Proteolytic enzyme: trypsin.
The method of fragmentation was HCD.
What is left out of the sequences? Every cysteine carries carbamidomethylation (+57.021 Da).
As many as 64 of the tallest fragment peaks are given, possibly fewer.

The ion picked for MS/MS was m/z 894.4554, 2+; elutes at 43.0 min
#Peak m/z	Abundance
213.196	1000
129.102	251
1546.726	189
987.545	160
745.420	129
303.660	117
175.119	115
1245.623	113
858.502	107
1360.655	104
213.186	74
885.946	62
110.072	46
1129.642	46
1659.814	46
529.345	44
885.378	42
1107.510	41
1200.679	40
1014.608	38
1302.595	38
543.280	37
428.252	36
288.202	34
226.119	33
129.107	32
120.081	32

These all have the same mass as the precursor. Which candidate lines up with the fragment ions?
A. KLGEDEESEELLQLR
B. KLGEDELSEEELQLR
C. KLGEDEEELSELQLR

C.

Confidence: 99%
Matched peaks:
- y1, 175.12
- y2, 288.20
- b4, 428.25
- y4, 529.35
- b5, 543.28
- y6, 745.42
- y7, 858.50
- precursor-NH3^2, 885.95
- y8, 987.55
- y10, 1245.62
- y11, 1360.66
- y13, 1546.73
- y14, 1659.81